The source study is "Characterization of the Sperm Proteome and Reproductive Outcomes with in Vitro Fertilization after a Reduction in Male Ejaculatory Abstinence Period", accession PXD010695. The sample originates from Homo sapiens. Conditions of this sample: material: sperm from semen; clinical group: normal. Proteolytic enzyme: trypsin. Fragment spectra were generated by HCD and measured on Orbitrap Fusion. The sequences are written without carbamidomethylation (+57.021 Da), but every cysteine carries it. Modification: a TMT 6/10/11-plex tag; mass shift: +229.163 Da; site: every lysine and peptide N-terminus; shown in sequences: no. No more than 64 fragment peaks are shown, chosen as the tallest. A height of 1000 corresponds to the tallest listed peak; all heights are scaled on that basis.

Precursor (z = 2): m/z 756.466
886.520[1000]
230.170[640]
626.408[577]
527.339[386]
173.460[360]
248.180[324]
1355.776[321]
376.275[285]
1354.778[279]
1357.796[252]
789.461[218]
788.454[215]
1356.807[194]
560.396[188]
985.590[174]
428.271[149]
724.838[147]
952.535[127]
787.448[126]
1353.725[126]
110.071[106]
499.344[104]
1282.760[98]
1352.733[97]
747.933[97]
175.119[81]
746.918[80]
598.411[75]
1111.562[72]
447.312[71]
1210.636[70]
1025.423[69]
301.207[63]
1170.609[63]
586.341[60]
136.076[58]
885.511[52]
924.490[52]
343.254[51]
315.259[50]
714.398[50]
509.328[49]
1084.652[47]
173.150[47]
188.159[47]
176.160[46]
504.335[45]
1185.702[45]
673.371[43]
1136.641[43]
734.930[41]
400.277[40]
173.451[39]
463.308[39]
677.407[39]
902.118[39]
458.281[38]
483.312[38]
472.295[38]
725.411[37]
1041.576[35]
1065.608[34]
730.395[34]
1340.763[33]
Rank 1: PTVVPGGDLAK (very high)
Molecular formula: C63[13C]8H120N14[15N]2O19; Calculated mass: 1510.9125 Da; Matched intensity: 50%; Measured neutral mass: 1510.917 Da; Termini: one end was not made by the enzyme; Order not fixed by the main ion series: G6-D8
Ion assignments: 886.52: y7, 230.17: whole tag, 626.41: b4, 527.34: b3, 376.28: y1, 789.46: y6, 560.40: y3, 985.59: y8, 428.27: b2, 952.54: b8, 499.34: a3, 598.41: a4, 447.31: y2, 509.33: b3-H2O, 1084.65: y9, 1185.70: y10, 1136.64: b10, 400.28: a2, 1065.61: b9